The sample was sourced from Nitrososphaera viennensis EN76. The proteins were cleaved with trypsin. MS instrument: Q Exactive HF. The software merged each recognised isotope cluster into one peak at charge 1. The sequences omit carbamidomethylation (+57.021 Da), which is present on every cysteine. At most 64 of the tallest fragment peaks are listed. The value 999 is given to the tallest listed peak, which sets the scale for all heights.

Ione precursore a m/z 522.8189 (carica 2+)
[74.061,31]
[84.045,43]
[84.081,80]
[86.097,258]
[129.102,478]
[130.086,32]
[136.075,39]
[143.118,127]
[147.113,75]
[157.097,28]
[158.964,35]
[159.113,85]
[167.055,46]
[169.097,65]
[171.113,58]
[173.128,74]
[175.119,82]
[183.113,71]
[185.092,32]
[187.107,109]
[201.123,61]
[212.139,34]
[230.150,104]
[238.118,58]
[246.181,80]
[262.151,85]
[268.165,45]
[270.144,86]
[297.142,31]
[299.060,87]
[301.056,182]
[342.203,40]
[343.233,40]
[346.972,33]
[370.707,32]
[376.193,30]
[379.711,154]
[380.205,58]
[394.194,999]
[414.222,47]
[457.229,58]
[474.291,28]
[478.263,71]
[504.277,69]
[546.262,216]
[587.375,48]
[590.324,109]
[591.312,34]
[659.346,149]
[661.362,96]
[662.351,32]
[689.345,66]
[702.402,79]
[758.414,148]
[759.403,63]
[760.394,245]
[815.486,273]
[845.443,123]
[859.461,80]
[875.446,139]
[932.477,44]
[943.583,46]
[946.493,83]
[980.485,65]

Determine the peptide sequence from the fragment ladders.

The precursor appears at m/z 522.8189 with charge 2+; its neutral mass is 1043.623 Da.

We read the y series from the C-terminus, starting from water plus a proton (19.018):
y1 147.113: +128.095 = K
y2 246.181: +99.068 = V
y4 474.291: +228.110 = a gap that fits D + L/I, or E + V, or M + P (order open)
y5 587.375: +113.084 = L/I
y6 702.402: +115.027 = D
y7 815.486: +113.084 = L/I
y8 943.583: +128.097 = K
Between the last y ion and the whole peptide (MH+): 101.05 = T

b ladder, read from the N-terminal end, beginning with a proton (1.007):
b2 230.150: +229.143 = a gap that fits K + T (order open)
b3 343.233: +113.083 = L/I

These steps get as far as TKLDL[228.110]VK, leaving the gaps open. Each L may be isoleucine.

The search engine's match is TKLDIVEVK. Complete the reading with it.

Gap 228.110 -> VE (228.111)
The whole peptide comes to 1043.623 Da, against 1043.623 measured.

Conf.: 99%
Explained peaks: 129.102 y(1)-H2O, 815.486 y(7), 86.097 Imm-L/I, 230.150 b(2), 84.081 Imm-K-NH3, 246.181 y(2), 702.402 y(6), 147.113 y(1), 587.375 y(5), 943.583 y(8), 84.045 Imm-E-H2O, 343.233 b(3), 212.139 b(2)-H2O, 130.086 y(1)-NH3, 74.061 a(1), 474.291 y(4)